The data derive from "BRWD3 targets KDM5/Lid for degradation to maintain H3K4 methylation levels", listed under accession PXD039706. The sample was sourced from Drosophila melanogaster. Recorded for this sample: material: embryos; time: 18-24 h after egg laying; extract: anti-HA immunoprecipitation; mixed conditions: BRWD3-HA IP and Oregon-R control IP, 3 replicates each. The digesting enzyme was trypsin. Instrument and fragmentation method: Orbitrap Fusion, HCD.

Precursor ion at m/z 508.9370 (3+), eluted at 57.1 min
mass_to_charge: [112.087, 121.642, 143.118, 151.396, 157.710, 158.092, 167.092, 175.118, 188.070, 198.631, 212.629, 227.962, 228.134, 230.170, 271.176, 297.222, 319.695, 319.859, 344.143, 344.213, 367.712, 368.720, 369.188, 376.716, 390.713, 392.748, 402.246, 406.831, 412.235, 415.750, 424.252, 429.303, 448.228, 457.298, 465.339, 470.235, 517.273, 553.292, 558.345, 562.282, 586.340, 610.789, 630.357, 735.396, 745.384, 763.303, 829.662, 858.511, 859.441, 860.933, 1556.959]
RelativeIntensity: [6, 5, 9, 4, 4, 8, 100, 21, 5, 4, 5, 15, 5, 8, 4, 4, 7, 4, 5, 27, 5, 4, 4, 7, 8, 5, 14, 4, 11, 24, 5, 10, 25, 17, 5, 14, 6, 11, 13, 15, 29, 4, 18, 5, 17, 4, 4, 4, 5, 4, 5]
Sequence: (tmt)-NLEH(cam)DLDNLR (confidence 90%)
Modified residues: a TMT 6/10/11-plex tag on the N-terminus and carbamidomethylation on H4
Share of listed intensity explained: 49%
Bonds covered: 8 of 9
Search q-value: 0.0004
Precursor neutral mass: 1523.789 Da
Fragment assignments: [(112.087, "immonium R-NH3"), (158.092, "y1-NH3"), (175.118, "y1"), (228.134, "int NL"), (230.170, "intact tag"), (271.176, "y2-NH3"), (344.143, "int DLD"), (344.213, "b1"), (390.713, "b4(2+)"), (402.246, "y3"), (429.303, "a2"), (448.228, "b5(2+)"), (457.298, "b2"), (470.235, "y7(2+)"), (517.273, "y4"), (558.345, "a3"), (562.282, "b7(2+)"), (586.340, "b3"), (610.789, "b8-NH3(2+)"), (630.357, "y5"), (745.384, "y6")]